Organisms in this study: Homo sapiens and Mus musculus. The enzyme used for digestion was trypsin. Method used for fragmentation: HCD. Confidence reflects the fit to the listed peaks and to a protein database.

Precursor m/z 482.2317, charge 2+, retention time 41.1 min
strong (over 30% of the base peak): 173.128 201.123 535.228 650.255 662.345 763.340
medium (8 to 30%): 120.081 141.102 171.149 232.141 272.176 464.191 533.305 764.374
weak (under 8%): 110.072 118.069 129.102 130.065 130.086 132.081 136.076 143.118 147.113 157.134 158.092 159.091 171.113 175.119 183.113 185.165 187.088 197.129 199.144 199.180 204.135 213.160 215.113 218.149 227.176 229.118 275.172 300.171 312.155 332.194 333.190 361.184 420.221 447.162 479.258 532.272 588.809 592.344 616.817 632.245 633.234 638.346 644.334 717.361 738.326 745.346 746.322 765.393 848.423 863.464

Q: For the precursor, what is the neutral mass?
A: Mass (neutral) 962.449 Da, computed as (m/z − 1.00728) × 2.

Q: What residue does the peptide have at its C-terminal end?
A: It is arginine (R).

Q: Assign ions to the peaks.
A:
143.12  int IG-28
158.09  y1-17
171.11  int IG
173.13  a2
175.12  y1
183.11  b2-18
201.12  b2
447.16  y3-17
464.19  y3
632.25  y5-18
633.23  y5-17
650.26  y5
763.34  y6

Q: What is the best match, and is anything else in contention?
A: LSIGEEC[Carbamidomethyl]R
Posterior probability: 0.90

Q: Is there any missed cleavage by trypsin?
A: Missed sites: 0.

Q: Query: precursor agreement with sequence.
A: Referenced to the computed m/z of 482.2318, the error is -0.3 ppm.

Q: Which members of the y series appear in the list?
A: y1, y3, y5 and y6.